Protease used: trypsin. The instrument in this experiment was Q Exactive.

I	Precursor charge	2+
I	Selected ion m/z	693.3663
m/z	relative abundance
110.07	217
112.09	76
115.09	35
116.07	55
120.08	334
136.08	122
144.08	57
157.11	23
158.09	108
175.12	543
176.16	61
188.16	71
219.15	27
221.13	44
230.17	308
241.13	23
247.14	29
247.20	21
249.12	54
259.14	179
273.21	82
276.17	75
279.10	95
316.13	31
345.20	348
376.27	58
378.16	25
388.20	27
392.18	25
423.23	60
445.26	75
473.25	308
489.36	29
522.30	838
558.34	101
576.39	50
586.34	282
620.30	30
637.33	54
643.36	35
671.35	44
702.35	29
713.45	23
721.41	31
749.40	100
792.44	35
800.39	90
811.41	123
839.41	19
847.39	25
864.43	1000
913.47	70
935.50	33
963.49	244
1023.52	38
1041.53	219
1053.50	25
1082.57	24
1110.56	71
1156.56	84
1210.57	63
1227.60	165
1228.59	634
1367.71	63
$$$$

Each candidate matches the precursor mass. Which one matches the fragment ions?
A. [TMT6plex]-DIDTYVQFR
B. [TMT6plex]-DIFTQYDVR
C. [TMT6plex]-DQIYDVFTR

The answer is [TMT6plex]-DQIYDVFTR, option C.

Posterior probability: 99%
What each peak is:
112.09 → immonium R-NH3
120.08 → immonium F
136.08 → immonium Y
157.11 → y1-H2O
158.09 → y1-NH3
175.12 → y1
219.15 → int(VF-CO)
221.13 → int(FT-CO)
230.17 → tag ion
247.14 → int(VF)
249.12 → int(FT)
259.14 → y2-NH3
276.17 → y2
279.10 → int(YD)
345.20 → b1
378.16 → int(YDV)
392.18 → int(IYD)
423.23 → y3
445.26 → a2
473.25 → b2
522.30 → y4
558.34 → a3
586.34 → b3
620.30 → y5-NH3
637.33 → y5
721.41 → a4
749.40 → b4
800.39 → y6
847.39 → b5-NH3
864.43 → b5
913.47 → y7
935.50 → a6
963.49 → b6
1023.52 → y8-H2O
1041.53 → y8
1082.57 → a7
1110.56 → b7